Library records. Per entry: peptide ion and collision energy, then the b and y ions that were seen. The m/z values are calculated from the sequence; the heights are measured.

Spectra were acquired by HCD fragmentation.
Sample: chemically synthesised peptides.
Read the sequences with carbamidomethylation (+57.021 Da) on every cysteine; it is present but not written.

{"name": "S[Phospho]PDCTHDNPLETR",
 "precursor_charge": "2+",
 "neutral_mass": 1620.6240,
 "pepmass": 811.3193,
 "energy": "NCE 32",
 "peak_mz": [175.119, 276.167, 380.085, 405.209, 491.241, 541.765, 615.346, 621.780, 679.294, 727.820, 729.389, 844.416, 981.475, 1082.522, 1242.553, 1357.580],
 "rel": [160, 519, 30, 110, 240, 50, 500, 999, 200, 879, 619, 589, 480, 300, 440, 60],
 "assignment": ["y1", "y2", "b3", "y3", "y8^2", "y9^2", "y5", "y10^2", "y11^2", "y12^2", "y6", "y7", "y8", "y9", "y10", "y11"]}

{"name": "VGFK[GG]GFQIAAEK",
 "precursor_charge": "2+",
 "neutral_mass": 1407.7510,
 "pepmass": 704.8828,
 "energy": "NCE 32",
 "peak_mz": [147.113, 157.097, 276.155, 304.166, 347.193, 418.230, 439.730, 531.314, 546.303, 553.304, 603.325, 626.838, 655.349, 659.372, 750.393, 806.441, 863.462, 878.452, 991.536, 1062.573, 1105.600, 1133.610, 1252.668, 1262.653, 1309.690],
 "rel": [130, 40, 120, 40, 220, 300, 20, 130, 160, 280, 40, 260, 140, 120, 40, 130, 999, 80, 60, 50, 170, 30, 30, 20, 50],
 "assignment": ["y1", "b2", "y2", "b3", "y3", "y4", "b7^2", "y5", "b4", "y9^2", "b5", "y10^2", "y11^2", "y6", "b6", "y7", "y8", "b7", "b8", "b9", "y9", "b10", "y10", "b11", "y11"]}

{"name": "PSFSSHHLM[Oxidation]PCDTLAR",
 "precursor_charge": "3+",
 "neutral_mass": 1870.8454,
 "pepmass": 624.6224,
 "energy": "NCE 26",
 "peak_mz": [175.119, 185.092, 332.160, 390.675, 416.703, 419.193, 447.217, 460.288, 490.220, 520.735, 575.315, 615.292, 643.283, 683.821, 706.790, 727.337, 770.853, 780.342, 832.398, 844.388, 887.904, 979.434, 1040.462, 1092.518],
 "rel": [30, 280, 30, 100, 200, 20, 140, 110, 80, 430, 30, 240, 30, 100, 70, 120, 420, 60, 549, 819, 999, 100, 70, 30],
 "assignment": ["y1", "b2", "b3", "b7^2", "y7^2", "b4", "b8^2", "y4", "y8^2", "b9^2", "y5", "y10^2", "b6", "y11^2", "b12^2", "y12^2", "y13^2", "b7", "y7", "y14^2", "y15^2", "y8", "b9", "y9"]}

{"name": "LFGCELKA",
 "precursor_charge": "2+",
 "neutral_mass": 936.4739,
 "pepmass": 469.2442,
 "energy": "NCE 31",
 "peak_mz": [218.150, 261.160, 331.234, 412.702, 460.277, 607.254, 620.307, 677.329, 824.397],
 "rel": [360, 170, 150, 60, 70, 130, 90, 999, 639],
 "assignment": ["y2", "b2", "y3", "y7^2", "y4", "b5", "y5", "y6", "y7"]}

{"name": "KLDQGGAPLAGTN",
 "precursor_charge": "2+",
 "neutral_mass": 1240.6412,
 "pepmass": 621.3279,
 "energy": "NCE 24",
 "peak_mz": [133.061, 234.108, 242.186, 291.130, 357.213, 362.167, 384.206, 440.748, 475.251, 476.267, 485.272, 504.777, 542.293, 555.301, 572.304, 599.315, 643.341, 670.352, 700.362, 757.384, 767.405, 880.489, 885.442, 951.526, 1000.469, 1008.547, 1109.595],
 "rel": [669, 400, 30, 420, 50, 320, 130, 90, 20, 220, 70, 260, 40, 500, 689, 50, 50, 849, 10, 40, 40, 859, 20, 999, 20, 450, 280],
 "assignment": ["y1", "y2", "b2", "y3", "b3", "y4", "b8^2", "b9^2", "y5", "b10^2", "b4", "b11^2", "b5", "b12^2", "y6", "b6", "y7", "b7", "y8", "y9", "b8", "b9", "y10", "b10", "y11", "b11", "b12"]}